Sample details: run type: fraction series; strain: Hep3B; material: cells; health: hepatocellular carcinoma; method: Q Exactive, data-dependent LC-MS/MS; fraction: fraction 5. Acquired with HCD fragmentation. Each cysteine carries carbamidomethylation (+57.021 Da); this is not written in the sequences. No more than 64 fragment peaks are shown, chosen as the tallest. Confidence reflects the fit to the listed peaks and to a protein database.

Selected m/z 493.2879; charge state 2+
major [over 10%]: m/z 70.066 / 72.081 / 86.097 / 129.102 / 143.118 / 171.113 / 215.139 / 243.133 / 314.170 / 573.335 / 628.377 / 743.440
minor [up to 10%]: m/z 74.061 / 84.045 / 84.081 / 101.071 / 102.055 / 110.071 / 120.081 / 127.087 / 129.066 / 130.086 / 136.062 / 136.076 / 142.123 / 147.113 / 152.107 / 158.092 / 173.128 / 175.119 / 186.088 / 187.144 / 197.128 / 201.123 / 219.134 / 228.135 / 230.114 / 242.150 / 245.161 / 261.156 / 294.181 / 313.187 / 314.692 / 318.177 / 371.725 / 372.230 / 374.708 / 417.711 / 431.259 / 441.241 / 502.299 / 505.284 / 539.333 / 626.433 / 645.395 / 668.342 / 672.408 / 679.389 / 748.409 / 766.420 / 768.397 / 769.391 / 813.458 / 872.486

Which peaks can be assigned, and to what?
86.097: imm L/I | 215.139: a2 | 243.133: b2 | 743.440: y8 | 573.335: y6 | 143.118: int. AV-CO | 129.102: y1-H2O | 171.113: int. AV | 314.170: b3 | 72.081: imm V | 147.113: y1 | 672.408: y7 | 318.177: y3 | 872.486: y9 | 431.259: y4 | 84.081: imm K-NH3 | 102.055: imm E | 502.299: y5 | 313.187: int. AVAA | 130.086: y1-NH3 | 242.150: int. AVA | 261.156: y2 | 84.045: imm E-H2O

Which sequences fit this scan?
LEAVAALGNK
Posterior probability: 99%

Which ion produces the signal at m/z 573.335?
The identity of the m/z 573.335 peak is y6: the last 6 residues (AALGNK), charge 1+.

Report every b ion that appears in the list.
b2 and b3.

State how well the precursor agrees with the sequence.
Referenced to the computed m/z of 493.2875, the error is +0.9 ppm.